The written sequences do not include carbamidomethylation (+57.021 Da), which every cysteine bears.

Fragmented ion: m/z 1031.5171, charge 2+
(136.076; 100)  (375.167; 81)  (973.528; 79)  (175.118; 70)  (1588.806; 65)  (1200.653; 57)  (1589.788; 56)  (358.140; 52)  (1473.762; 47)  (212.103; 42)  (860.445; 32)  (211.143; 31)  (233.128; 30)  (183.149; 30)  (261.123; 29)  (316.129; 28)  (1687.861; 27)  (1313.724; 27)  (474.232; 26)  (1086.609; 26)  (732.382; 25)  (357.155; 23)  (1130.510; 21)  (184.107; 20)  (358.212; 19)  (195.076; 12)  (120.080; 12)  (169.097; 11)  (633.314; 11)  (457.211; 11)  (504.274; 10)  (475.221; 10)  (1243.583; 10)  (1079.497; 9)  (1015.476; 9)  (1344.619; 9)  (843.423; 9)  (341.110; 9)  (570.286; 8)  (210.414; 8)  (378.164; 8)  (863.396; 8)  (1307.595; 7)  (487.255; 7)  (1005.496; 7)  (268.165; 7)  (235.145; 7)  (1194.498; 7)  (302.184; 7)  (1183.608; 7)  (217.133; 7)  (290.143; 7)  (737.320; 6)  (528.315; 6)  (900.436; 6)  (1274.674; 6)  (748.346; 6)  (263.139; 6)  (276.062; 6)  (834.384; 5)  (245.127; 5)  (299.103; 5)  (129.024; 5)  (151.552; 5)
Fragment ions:
* 175.118 = y1 +R
* 290.143 = y2 +D
* 504.274 = y4 +TL
* 633.314 = y5 +E
* 732.382 = y6 +V
* 860.445 = y7 +Q
* 973.528 = y8 +L
* 1086.609 = y9 +I
* 1200.653 = y10 +N
* 1313.724 = y11 +L
* 1473.762 = y12 +C
* 1588.806 = y13 +D
* 1687.861 = y14 +V
* 212.103 = b2 +NP
* 375.167 = b3 +Y
* 474.232 = b4 +V
* 487.255 = y4-NH3
* 843.423 = y7-NH3
* 1183.608 = y10-NH3
* 195.076 = b2-NH3
* 357.155 = b3-H2O
* 358.140 = b3-NH3
* 457.211 = b4-NH3
* 184.107 = a2
* 233.128 = internal PY-CO
* 235.145 = internal YV-CO
* 261.123 = internal PY
* 263.139 = internal YV
* 276.062 = internal DC
* 378.164 = internal YVD
* 136.076 = imm Y
Hits:
#1 NPYVDCLNILQVETLDR - confident
Monoisotopic mass: 2061.0201 Da
Explained intensity: 71%
Bonds covered: 14 of 16
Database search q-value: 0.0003
Source protein: phosphoenolpyruvate carboxylase (ptpepc2, F1SXA2)
Residues: 961-977
Species: Phaeodactylum tricornutum
Measured neutral mass: 2061.020 Da
Order not shown by the fragments: N1-P2, T14-L15

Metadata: Taxonomy: Phaeodactylum tricornutum. Recorded for this sample: strain: Pt1 CCMP2561; material: cells; time: 7 days. Proteins were proteolysed with trypsin. Recorded with HCD fragmentation (instrument: Q Exactive HF).